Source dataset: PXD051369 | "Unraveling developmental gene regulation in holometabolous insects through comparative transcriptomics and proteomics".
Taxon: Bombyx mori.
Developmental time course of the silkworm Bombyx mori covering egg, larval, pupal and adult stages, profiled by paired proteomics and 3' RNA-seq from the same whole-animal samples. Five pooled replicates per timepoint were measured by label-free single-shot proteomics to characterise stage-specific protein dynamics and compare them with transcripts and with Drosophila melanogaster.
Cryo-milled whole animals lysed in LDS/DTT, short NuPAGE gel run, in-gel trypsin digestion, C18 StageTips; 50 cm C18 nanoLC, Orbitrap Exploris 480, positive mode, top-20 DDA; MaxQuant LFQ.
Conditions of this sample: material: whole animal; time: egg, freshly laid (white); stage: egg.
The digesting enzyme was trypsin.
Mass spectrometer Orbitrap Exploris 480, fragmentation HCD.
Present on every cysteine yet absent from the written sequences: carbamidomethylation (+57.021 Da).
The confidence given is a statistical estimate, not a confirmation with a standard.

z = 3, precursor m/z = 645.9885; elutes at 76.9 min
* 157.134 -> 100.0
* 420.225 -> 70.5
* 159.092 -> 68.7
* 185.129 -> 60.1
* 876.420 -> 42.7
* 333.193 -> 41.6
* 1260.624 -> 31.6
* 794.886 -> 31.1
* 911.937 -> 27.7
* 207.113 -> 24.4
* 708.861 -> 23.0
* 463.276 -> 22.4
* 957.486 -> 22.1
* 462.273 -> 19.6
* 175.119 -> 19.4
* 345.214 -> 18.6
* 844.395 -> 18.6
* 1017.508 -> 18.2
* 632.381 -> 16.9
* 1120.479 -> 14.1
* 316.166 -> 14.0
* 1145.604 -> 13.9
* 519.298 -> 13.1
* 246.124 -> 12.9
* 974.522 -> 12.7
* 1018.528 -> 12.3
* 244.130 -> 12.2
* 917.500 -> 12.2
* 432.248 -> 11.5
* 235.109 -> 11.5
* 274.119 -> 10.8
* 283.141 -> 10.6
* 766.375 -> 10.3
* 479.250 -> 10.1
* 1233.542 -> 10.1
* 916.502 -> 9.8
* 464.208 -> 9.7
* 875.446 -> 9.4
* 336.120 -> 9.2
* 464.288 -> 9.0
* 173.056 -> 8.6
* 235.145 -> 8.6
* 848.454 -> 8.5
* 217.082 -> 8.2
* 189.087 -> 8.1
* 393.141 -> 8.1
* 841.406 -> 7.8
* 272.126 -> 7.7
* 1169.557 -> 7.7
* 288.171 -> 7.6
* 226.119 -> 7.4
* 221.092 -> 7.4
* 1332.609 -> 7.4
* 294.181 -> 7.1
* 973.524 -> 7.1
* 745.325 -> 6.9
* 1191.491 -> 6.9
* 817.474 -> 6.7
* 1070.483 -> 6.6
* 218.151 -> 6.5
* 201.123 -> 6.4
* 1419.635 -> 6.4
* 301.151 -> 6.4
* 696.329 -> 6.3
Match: no confident match
Observed mass: 1934.944 Da